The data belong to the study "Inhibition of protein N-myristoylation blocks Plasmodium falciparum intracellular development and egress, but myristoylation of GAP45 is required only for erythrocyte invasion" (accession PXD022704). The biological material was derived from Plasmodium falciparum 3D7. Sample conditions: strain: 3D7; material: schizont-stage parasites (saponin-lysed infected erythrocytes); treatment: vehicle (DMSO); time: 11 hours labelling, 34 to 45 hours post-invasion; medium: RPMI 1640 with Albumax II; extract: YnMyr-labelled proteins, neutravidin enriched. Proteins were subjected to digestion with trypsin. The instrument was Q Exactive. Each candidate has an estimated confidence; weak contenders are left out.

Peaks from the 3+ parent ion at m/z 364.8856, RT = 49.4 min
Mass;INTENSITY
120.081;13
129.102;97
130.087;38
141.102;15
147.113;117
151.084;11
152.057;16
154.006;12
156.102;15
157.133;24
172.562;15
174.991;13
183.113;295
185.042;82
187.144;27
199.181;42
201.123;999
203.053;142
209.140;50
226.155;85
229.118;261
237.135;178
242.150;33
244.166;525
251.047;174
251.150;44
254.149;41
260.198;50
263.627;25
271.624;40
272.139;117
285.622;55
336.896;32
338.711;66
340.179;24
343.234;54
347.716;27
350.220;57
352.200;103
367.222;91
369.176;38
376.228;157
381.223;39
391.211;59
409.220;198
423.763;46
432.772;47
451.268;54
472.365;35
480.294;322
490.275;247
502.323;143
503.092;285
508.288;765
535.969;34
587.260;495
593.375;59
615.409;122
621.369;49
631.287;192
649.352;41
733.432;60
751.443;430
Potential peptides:
- LDLGTIHVPK [0.99]
Formula: C50H85N13O14; Calculated monoisotopic mass: 1091.6339 Da; Precursor error: +1.0 ppm; Backbone bonds with an ion: 8 of 9; Measured neutral mass: 1091.635 Da
Annotated peaks: 129.102 y1-H2O | 130.087 y1-NH3 | 147.113 y1 | 201.123 a2 | 209.140 int. HV-CO | 226.155 y2-H2O | 229.118 b2 | 237.135 int. HV | 244.166 y2 | 251.150 int. IH | 338.711 y6-H2O++ | 343.234 y3 | 347.716 y6++ | 350.220 int. IHV | 352.200 int. TIH | 367.222 y7-H2O++ | 376.228 y7++ | 409.220 int. GTIH | 423.763 y8-H2O++ | 432.772 y8++ | 451.268 int. TIHV | 480.294 y4 | 593.375 y5 | 733.432 y7-H2O | 751.443 y7